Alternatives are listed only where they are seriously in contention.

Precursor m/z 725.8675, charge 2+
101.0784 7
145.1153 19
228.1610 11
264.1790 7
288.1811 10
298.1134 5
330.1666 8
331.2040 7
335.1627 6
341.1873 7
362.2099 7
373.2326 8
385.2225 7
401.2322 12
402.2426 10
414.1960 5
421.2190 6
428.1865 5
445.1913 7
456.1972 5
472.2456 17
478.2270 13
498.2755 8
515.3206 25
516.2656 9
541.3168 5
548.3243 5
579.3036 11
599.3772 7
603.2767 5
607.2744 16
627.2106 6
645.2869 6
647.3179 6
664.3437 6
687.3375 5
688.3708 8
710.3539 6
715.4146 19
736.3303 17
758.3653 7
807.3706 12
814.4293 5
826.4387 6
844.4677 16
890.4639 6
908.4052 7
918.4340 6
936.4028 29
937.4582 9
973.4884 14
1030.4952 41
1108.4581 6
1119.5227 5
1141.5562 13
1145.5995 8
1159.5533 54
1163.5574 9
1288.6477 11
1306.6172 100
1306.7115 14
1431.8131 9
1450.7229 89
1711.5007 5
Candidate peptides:
1. (+144.10)-FEGEEAEINLR	99%
Molecular formula: C60[13C]3H99N16[15N]O22 | Error: -1.2 ppm | Explained intensity: 41% | Source protein: RNA pyrophosphohydrolase (rppH, B5EKW6) | Neutral mass: 1449.720 Da | Stretches of unproven order: N9-R11
Peaks accounted for:
m/z 402.2426: y3
m/z 515.3206: y4
m/z 715.4146: y6
m/z 844.4677: y7
m/z 973.4884: y8
m/z 1159.5533: y10
m/z 421.2190: b2
m/z 607.2744: b4
m/z 736.3303: b5
m/z 807.3706: b6
m/z 936.4028: b7
m/z 385.2225: y3-NH3
m/z 826.4387: y7-H2O
m/z 1141.5562: y10-H2O
m/z 264.1790: a1
m/z 908.4052: a7
m/z 1450.7229: precursor

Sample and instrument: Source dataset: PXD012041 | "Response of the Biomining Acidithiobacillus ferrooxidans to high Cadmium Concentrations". organism=Acidithiobacillus ferrooxidans ATCC 53993. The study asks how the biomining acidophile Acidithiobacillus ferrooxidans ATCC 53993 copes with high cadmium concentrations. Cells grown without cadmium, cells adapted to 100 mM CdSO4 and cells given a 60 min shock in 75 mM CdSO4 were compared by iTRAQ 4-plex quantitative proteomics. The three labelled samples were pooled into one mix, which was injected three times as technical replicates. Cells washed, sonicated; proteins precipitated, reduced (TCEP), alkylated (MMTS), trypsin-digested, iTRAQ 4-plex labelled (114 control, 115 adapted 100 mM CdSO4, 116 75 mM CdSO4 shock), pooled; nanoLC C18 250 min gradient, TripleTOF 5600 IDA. Recorded for this sample: strain: ATCC 53993; material: cells; itraq mix: control (114), adapted to 100 mM CdSO4 (115), 60 min shock in 75 mM CdSO4 (116). The digesting enzyme was trypsin. Instrument | TripleTOF 5600.